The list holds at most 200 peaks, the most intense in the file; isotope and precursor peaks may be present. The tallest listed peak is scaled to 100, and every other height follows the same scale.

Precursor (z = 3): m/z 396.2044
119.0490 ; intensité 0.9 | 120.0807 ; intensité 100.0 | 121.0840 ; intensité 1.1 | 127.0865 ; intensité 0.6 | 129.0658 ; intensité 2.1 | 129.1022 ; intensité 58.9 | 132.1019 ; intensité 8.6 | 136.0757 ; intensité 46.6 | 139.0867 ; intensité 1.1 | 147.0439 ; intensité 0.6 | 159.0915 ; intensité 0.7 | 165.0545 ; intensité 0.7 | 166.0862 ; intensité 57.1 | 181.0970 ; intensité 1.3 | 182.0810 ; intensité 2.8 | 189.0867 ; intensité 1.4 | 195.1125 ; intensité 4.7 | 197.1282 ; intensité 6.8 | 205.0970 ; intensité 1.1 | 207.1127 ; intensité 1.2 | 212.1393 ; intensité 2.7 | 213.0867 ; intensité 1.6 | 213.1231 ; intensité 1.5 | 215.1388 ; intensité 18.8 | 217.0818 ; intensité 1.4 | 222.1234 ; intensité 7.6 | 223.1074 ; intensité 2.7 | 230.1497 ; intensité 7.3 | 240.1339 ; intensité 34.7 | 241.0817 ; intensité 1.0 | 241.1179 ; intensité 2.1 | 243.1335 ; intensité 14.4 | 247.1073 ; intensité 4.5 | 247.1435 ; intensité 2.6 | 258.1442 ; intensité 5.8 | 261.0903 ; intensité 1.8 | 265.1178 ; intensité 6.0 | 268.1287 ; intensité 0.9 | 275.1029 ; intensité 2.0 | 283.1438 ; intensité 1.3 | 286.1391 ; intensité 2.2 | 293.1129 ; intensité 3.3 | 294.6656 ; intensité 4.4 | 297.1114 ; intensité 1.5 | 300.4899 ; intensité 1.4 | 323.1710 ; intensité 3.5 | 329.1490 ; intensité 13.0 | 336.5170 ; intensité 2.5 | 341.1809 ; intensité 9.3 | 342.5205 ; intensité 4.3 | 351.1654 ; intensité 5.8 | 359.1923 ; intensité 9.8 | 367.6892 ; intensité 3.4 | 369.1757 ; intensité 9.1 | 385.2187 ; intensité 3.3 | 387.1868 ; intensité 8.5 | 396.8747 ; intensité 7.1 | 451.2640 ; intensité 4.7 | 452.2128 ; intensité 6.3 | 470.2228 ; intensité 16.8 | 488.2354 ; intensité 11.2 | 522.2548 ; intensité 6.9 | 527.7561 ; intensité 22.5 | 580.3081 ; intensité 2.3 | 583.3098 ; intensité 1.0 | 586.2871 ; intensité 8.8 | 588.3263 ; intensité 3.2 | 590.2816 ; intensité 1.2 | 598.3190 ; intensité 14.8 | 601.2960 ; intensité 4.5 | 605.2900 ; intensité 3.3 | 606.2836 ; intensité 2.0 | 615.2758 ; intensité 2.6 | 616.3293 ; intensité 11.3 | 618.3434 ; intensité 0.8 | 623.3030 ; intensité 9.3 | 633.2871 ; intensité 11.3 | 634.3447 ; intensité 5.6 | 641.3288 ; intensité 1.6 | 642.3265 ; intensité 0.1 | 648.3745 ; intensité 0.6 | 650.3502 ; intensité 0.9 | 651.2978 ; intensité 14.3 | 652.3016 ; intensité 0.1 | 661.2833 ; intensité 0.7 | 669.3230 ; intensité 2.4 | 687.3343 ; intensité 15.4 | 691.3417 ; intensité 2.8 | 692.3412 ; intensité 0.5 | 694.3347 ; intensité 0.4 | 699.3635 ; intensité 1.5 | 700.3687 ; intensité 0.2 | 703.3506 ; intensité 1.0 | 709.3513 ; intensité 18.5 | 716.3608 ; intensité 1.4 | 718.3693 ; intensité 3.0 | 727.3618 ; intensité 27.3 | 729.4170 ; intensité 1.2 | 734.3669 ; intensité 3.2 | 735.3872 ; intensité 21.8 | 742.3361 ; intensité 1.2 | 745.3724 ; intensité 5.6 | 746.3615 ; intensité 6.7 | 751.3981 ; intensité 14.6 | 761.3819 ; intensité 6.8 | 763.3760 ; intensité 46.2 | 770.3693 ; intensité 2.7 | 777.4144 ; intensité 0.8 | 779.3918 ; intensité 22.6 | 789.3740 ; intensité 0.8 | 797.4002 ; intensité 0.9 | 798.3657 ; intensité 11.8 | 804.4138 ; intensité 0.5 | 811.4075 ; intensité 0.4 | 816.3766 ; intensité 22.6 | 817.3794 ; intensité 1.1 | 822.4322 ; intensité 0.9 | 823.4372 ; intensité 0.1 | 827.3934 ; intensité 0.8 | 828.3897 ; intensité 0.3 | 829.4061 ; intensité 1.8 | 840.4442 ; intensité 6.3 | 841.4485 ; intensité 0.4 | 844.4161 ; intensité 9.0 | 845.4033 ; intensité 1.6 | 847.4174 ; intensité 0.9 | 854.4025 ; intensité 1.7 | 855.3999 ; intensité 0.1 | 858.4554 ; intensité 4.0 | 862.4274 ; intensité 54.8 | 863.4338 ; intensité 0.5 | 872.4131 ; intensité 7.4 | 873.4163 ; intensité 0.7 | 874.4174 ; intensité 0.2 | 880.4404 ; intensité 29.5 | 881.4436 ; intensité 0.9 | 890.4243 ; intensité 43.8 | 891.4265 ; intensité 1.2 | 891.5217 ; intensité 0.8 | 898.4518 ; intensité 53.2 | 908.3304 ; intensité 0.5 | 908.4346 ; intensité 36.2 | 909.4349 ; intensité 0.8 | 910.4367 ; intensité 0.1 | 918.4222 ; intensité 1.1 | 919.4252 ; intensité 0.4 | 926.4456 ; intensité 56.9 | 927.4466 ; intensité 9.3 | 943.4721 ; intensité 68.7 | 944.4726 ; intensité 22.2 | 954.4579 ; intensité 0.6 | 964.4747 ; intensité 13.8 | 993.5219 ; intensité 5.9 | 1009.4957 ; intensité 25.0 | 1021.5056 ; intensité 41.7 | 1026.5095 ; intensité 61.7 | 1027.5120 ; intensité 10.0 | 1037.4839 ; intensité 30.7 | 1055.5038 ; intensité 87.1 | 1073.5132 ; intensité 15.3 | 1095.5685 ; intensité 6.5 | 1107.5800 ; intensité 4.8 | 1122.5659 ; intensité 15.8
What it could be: {"IEKETKEYF": "confident"}
Mods: none; Theoretical neutral mass: 1185.5918 Da; Bonds covered: 8 of 8; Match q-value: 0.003; Source protein: Lanosterol 14-alpha demethylase (CYP51A1, Q16850); Location: 181-189; Measured neutral mass: 1185.591 Da
Peak labels:
- 120.08: imm(F)
- 121.08: imm(F) 13C
- 136.08: imm(Y)
- 166.09: y_1
- 215.14: a_2
- 243.13: b_2
- 329.15: y_2
- 341.18: KET-H2O internal
- 359.19: KET internal
- 369.18: EKE-H2O internal
- 387.19: EKE internal
- 488.24: EKET internal
- 522.25: TKEY internal
- 583.31: b_5-H2O
- 586.29: y_4
- 669.32: y_5-H2O
- 687.33: y_5
- 729.42: b_6
- 798.37: y_6-H2O
- 816.38: y_6
- 817.38: y_6 13C
- 840.44: b_7-H2O
- 841.45: b_7-H2O 13C
- 858.46: b_7
- 1055.50: y_8-H2O
- 1073.51: y_8
Probably mixed in: RLDTDHLRY (3+), giving y_1 182.08, b_3 385.22, y_3 451.26, y_4 588.33, b_5 601.30, y_5 703.35, y_7 919.43

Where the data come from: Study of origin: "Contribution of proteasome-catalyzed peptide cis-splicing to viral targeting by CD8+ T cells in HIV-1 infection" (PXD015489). The sample was prepared from Homo sapiens. Experimental condition: strain: C8166; material: T cell line cells; treatment: uninfected; extract: HLA class I-bound peptides (W6/32 immunoprecipitation). Protease treatment was omitted before the peptides were measured. The experiment used Orbitrap Fusion Lumos as its mass spectrometer.